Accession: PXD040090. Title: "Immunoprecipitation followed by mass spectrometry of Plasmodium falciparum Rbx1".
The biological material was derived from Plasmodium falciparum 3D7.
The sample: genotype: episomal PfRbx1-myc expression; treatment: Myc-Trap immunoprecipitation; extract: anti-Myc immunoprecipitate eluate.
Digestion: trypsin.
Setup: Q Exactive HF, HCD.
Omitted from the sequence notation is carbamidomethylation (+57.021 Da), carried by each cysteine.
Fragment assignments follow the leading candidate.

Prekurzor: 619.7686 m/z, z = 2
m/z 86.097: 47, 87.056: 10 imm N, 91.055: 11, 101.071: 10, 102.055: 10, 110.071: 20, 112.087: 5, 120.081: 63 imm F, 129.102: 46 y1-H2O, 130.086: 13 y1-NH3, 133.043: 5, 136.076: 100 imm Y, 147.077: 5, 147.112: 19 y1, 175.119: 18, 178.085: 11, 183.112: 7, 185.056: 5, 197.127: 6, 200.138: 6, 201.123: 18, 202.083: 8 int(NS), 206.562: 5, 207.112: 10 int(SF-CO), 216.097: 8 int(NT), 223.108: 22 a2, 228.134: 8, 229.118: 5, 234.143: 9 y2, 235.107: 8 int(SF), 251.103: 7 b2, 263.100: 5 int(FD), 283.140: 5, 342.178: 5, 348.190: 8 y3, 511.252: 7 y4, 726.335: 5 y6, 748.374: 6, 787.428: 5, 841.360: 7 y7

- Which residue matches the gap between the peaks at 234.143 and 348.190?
  Peak-to-peak difference 114.047; matches asparagine (N), residue mass 114.043.

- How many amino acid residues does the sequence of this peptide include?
  10 amino acid residues.

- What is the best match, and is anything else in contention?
  YSFDNTYNSK, probability 99%